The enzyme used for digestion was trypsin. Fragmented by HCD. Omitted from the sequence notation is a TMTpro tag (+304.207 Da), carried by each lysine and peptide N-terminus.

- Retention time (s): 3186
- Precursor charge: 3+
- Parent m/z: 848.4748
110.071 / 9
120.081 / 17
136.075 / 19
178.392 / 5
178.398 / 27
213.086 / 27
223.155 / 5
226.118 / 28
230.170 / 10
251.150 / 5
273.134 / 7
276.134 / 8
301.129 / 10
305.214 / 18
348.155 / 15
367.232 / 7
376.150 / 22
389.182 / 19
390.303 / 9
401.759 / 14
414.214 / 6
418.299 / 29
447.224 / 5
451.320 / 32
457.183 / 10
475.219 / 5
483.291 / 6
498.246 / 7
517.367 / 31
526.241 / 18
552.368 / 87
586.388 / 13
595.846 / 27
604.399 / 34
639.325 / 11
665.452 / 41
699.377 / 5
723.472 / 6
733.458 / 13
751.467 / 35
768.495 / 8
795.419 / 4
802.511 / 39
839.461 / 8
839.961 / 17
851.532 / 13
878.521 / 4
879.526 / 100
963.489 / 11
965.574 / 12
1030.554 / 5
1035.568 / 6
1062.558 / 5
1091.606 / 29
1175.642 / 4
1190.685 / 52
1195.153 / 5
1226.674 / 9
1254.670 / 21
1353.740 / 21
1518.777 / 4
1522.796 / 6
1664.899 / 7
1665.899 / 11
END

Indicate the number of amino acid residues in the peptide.
A total of 16 residues.

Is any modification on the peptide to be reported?
No, nothing to report.

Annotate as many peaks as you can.
y1 +K = 451.320 | y2 +T = 552.368 | y3 +I = 665.452 | y4 +H = 802.511 | y4++ = 401.759 | y5 +Y = 965.574 | y5++ = 483.291 | y7 +PQ = 1190.685 | y7++ = 595.846 | y11 = 1664.899 | b1 +L = 418.299 | b2 +V = 517.367 | b3 +S = 604.399 | b4 +F = 751.467 | b5 +Q = 879.526 | b7 +PD = 1091.606 | b8 +Y = 1254.670 | b9 +V = 1353.740 | b3-H2O = 586.388 | b4-H2O = 733.458 | a1 = 390.303 | a4 = 723.472 | a5 = 851.532 | a8 = 1226.674 | internal PD = 213.086 | internal HI-CO = 223.155 | internal QP = 226.118 | internal HI = 251.150 | internal YH-CO = 273.134 | internal FQ = 276.134 | internal YH = 301.129 | internal PDY = 376.150 | internal PQY = 389.182 | internal YHI = 414.214 | internal PDYV = 475.219 | internal PQYH = 526.241 | internal PQYHI = 639.325 | immonium H = 110.071 | immonium F = 120.081 | immonium Y = 136.075 | whole tag = 305.214 | y11 iso1 = 1665.899

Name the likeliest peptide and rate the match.
1. LVSFQPDYVPQYHITK (0.99)

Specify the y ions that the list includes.
y1, y2, y3, y4, y5, y7 and y11.

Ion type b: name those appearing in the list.
b1, b2, b3, b4, b5, b7, b8 and b9.

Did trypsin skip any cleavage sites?
No missed sites.

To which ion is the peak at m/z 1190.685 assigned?
The identity of the m/z 1190.685 peak is y7: the last 7 residues (PQYHITK), charge 1+.